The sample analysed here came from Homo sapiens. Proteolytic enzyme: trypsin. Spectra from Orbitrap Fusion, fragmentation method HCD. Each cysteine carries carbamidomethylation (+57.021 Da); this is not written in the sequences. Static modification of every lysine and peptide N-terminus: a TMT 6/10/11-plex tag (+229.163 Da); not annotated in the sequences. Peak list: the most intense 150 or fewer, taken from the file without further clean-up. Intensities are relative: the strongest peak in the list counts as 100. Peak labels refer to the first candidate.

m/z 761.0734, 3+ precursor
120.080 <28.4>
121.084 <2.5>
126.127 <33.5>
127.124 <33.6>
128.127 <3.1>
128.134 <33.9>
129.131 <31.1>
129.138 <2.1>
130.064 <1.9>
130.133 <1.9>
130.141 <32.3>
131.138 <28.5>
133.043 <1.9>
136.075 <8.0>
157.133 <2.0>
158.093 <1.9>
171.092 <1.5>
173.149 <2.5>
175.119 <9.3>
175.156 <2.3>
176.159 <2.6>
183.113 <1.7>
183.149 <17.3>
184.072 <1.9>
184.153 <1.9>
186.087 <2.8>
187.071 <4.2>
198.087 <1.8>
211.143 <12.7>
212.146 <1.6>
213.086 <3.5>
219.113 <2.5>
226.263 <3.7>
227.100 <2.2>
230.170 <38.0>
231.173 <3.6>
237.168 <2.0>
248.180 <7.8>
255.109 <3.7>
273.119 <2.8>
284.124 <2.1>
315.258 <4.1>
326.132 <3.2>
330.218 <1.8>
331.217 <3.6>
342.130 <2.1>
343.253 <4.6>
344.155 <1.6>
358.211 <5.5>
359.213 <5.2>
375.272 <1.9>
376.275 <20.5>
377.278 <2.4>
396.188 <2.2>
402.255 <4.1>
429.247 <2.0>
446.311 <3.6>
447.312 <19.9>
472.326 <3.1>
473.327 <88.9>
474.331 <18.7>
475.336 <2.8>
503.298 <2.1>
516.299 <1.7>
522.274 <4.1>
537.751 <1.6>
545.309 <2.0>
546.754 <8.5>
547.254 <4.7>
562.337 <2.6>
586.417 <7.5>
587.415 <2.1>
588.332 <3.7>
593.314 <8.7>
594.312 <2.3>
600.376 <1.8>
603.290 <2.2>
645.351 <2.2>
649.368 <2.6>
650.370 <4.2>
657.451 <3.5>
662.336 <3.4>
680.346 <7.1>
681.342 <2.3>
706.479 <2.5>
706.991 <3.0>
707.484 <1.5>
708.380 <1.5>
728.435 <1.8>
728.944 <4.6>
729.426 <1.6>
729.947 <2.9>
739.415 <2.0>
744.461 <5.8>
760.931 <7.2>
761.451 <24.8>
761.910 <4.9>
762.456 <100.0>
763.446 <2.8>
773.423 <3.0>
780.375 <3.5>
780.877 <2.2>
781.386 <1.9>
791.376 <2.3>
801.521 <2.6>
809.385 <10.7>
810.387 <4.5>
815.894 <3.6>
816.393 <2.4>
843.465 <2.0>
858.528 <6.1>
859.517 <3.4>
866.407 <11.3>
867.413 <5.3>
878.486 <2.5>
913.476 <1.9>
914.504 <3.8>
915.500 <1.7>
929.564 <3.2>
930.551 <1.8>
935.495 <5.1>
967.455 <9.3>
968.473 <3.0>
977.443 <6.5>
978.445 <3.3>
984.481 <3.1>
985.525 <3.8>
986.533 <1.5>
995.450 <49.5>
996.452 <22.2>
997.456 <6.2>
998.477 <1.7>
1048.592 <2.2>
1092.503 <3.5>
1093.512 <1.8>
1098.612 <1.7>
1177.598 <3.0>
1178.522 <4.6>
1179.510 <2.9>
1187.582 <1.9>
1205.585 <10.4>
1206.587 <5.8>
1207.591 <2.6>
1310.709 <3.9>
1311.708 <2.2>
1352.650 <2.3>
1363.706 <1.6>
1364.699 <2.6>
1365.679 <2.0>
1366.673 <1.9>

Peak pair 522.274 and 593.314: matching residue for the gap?
Between the peaks lies a gap of 71.040, matching alanine (A), for which the residue mass is 71.037.

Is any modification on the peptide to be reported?
No, none to report.

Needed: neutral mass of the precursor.
2280.198 Da, where the mass equals 3 times (m/z − 1.00728).

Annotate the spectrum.
* 376.275 = y1 +K
* 473.327 = y2 +P
* 237.168 = y2++
* 586.417 = y3 +I
* 657.451 = y4 +A
* 858.528 = y7 +GGS
* 929.564 = y8 +A
* 522.274 = b2 +EY
* 593.314 = b3 +A
* 680.346 = b4 +S
* 809.385 = b5 +E
* 866.407 = b6 +G
* 995.450 = b7 +E
* 1092.503 = b8 +P
* 1205.585 = b9 +L
* 1352.650 = b10 +F
* 662.336 = b4-H2O
* 791.376 = b5-H2O
* 977.443 = b7-H2O
* 1187.582 = b9-H2O
* 331.217 = a1
* 781.386 = a5
* 967.455 = a7
* 1177.598 = a9
* 183.149 = PL-CO internal
* 186.087 = AGG internal
* 187.071 = EG internal
* 211.143 = PL internal
* 219.113 = FA internal
* 227.100 = EP internal
* 273.119 = AGGS internal
* 284.124 = GEP internal
* 358.211 = PLF internal
* 429.247 = PLFA internal
* 120.080 = immonium F
* 136.075 = immonium Y
* 230.170 = cleaved tag
* 126.127 = reporter ion
* 127.124 = reporter ion
* 128.127 = reporter ion
* 128.134 = reporter ion
* 129.131 = reporter ion
* 129.138 = reporter ion
* 130.133 = reporter ion
* 130.141 = reporter ion
* 131.138 = reporter ion
* 121.084 = immonium F M+1
* 184.153 = PL-CO internal M+1
* 212.146 = PL internal M+1
* 231.173 = cleaved tag M+1
* 377.278 = y1 M+1
* 474.331 = y2 M+1
* 475.336 = y2 M+2
* 587.415 = y3 M+1
* 810.387 = b5 M+1
* 867.413 = b6 M+1
* 978.445 = b7-H2O M+1
* 996.452 = b7 M+1
* 997.456 = b7 M+2
* 1093.512 = b8 M+1
* 1206.587 = b9 M+1
* 1207.591 = b9 M+2

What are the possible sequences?
EYASEGEPLFAGGSAIPK
Certainty: almost certain, 99%

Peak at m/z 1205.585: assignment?
m/z 1205.585 is due to b9, that is, the first 9 residues (EYASEGEPL), charge 1+.